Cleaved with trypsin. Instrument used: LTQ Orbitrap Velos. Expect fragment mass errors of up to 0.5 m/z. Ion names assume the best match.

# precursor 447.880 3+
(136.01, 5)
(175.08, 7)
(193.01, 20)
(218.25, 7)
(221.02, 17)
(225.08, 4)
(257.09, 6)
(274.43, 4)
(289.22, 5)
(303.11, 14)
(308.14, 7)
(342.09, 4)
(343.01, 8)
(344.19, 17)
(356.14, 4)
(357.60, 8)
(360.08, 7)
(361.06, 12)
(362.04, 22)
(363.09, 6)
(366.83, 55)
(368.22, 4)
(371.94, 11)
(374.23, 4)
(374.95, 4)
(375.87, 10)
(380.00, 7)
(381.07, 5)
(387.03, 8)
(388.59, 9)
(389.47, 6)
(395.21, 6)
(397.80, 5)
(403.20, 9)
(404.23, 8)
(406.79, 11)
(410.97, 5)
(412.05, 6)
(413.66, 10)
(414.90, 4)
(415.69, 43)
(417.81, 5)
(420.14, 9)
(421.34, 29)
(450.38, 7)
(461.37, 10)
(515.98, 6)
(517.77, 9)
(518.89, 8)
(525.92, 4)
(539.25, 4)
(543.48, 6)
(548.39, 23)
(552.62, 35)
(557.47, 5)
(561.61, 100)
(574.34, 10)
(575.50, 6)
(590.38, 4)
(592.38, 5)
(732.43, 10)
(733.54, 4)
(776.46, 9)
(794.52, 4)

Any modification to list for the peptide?
Yes, record oxidation on W7 and carbamidomethylation on C9.

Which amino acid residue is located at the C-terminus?
The residue is lysine (K).

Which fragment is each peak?
y10(2+) at 561.61 | y10-H2O(2+) at 552.62 | b4 at 421.34 | y5 at 548.39 | b2 at 221.02 | y8(2+) at 461.37 | y6(2+) at 375.87 | b6-H2O at 574.34 | y9(2+) at 517.77 | b7-H2O at 776.46 | b4-H2O at 403.20 | y2 at 218.25 | b3 at 308.14 | b6 at 592.38 | Imm-Y at 136.01 | y3 at 289.22 | b7 at 794.52

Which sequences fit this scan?
* GYSLGNW(+15.99)VC(+57.02)AAK | 90%

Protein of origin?
Lysozyme C (LYZ, P00698), residues 40 to 51.